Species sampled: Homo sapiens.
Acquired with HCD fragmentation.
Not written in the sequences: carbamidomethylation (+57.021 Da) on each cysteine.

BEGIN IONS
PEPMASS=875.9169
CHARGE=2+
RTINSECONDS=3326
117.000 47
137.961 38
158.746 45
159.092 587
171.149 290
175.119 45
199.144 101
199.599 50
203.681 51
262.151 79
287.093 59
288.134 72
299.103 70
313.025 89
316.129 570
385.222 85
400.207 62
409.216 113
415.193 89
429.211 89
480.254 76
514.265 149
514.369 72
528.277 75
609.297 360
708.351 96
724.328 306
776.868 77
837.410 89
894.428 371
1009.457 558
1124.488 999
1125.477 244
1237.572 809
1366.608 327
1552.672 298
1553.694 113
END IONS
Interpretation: VVWELDDGLDEAFSR (0.99)
Modifications: none | Calculated monoisotopic mass: 1749.8210 Da | Matched intensity: 84% | Cleavages seen: 13 of 14
Annotated peaks:
159.092  Imm-W
171.149  a2+
175.119  y1+
199.144  b2+
262.151  y2+
288.134  internal WE-CO
316.129  internal WE
385.222  b3+
409.216  y3+
429.211  internal WEL
480.254  y4+
514.265  b4+
528.277  internal VWEL
609.297  y5+
724.328  y6+
837.410  y7+
894.428  y8+
1009.457  y9+
1124.488  y10+
1237.572  y11+
1366.608  y12+
1552.672  y13+